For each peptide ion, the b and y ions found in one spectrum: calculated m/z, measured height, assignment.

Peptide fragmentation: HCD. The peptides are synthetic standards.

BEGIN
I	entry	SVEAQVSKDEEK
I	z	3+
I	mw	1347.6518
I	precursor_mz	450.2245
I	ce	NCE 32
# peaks
147.113,34[y1] 187.108,44[b2] 203.103,2[y3^2+] 276.155,3[y2] 316.150,8[b3]
368.180,10[y6^2+] 387.187,10[b4] 405.198,2[y3] 417.714,4[y7^2+] 472.738,19[b9^2+]
481.743,7[y8^2+] 517.262,10[y9^2+] 581.783,8[y10^2+] 648.320,20[y5] 735.352,100[y6]
834.420,54[y7] 944.468,4[b9] 962.479,9[y8] 1033.516,2[y9]
END

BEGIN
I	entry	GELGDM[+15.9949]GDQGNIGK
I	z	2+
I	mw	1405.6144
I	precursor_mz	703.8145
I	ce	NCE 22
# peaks
147.113,3[y1] 187.071,11[b2] 204.134,33[y2] 300.155,10[b3] 317.218,9[y3]
357.177,4[b4] 431.261,3[y4] 468.216,2[y9^2+] 472.204,5[b5] 488.283,9[y5]
525.730,3[y10^2+] 554.240,17[y11^2+] 610.782,100[y12^2+] 616.341,8[y6] 619.239,7[b6]
675.304,2[y13^2+] 676.261,1[b7] 731.368,4[y7] 788.390,18[y8] 791.288,5[b8]
919.346,4[b9] 935.425,12[y9] 1050.452,10[y10] 1090.411,5[b11] 1107.474,31[y11]
1203.495,16[b12] 1220.558,5[y12] 1260.516,2[b13]
END

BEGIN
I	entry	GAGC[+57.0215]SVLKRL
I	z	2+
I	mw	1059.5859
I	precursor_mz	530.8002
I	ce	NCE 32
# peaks
129.066,20[b2] 132.102,4[y1] 186.087,10[b3] 288.203,19[y2] 314.729,1[y5^2+]
346.118,6[b4] 358.245,8[y6^2+] 416.298,32[y3] 433.150,3[b5] 438.260,30[y7^2+]
465.253,10[b9^2+] 466.771,84[y8^2+] 502.289,28[y9^2+] 529.382,62[y4] 532.218,3[b6]
628.450,42[y5] 715.482,100[y6] 875.513,20[y7] 932.535,46[y8]
END

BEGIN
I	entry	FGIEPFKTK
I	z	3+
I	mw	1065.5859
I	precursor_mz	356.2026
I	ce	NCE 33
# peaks
147.113,21[y1] 205.097,11[b2] 248.160,44[y2] 262.166,2[y4^2+] 310.692,19[y5^2+]
318.181,6[b3] 376.255,46[y3] 447.224,3[b4] 523.324,31[y4] 620.377,100[y5]
749.419,18[y6]
END

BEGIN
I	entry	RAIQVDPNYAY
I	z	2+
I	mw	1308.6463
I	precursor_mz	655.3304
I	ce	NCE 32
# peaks
182.081,29[y1] 253.118,18[y2] 341.230,3[b3] 390.722,5[b7^2+] 447.743,4[b8^2+]
469.288,8[b4] 529.275,24[b9^2+] 568.357,14[b5] 627.277,3[y5] 683.383,95[b6]
780.436,4[b7] 894.479,100[b8] 1057.542,18[b9] 1128.580,7[b10]
END